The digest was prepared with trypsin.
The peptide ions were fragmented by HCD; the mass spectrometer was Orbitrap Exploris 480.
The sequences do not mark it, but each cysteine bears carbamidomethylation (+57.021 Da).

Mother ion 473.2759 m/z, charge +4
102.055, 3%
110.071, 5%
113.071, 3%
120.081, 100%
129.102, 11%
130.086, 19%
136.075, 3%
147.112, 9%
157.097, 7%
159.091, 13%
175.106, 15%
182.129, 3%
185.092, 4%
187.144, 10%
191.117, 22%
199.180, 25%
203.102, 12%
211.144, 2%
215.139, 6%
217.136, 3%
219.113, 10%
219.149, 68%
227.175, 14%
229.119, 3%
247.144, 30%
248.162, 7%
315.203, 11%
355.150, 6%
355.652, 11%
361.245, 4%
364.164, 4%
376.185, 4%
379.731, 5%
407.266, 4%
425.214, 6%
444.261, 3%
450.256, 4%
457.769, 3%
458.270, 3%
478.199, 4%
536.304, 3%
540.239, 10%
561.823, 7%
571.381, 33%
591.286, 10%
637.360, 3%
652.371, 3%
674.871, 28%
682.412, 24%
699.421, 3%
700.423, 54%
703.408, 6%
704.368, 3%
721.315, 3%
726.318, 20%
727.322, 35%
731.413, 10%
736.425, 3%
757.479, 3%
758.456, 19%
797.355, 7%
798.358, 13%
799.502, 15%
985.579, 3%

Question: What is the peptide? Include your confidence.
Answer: TTIIIPEHNIPAFKPAK
Certainty: 99%

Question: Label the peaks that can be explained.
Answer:
102.055,immonium E
110.071,immonium H
120.081,immonium F
129.102,y_1-H2O
130.086,y_1-NH3
147.112,y_1
175.106,a_2
185.092,b_2-H2O
203.102,b_2
315.203,y_3
364.164,int(PEH)
379.731,y_7++
444.261,int(PAFK)
561.823,y_10++
591.286,int(PEHNI)
674.871,y_12++
731.413,y_13++
758.456,y_7
985.579,y_9

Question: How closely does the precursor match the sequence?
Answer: The m/z should be 473.2766 in theory, so the error is -1.6 ppm.

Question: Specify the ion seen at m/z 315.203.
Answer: You are looking at y_3 at m/z 315.203, which corresponds to the last 3 residues (PAK), charge 1+.

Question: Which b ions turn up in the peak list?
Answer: b2.

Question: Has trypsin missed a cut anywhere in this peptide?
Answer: None present.